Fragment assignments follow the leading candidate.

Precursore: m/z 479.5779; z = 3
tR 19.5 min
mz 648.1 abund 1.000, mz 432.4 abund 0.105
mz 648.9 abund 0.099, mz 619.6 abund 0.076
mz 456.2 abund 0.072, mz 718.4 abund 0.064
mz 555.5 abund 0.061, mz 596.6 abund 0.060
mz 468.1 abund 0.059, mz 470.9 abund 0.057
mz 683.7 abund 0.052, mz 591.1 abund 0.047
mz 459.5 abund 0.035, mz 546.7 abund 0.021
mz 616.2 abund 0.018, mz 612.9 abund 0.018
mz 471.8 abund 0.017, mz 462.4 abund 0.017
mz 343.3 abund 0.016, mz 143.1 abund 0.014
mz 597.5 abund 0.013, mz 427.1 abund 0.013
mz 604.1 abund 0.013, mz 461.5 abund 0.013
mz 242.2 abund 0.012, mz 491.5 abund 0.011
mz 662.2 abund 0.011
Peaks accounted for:
- y9^2, 555.5
- y10^2, 591.1
- y11^2, 619.6
- y12^2, 648.1
- y12^3, 432.4
- y13^2, 683.7
- b6, 456.2
Best hit: AAGGAQKPLM[+15.9949]DYAK - high
Backbone bonds with an ion: 6 of 13
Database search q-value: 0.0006
Precursor neutral mass: 1435.712 Da
Order not fixed by the main ion series: K7-K14

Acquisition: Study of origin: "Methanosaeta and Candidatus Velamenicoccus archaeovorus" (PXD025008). Digestion protease: trypsin. Recorded with CID fragmentation (instrument: LTQ Orbitrap Velos). The fragment scans are low resolution (about ±0.5 m/z).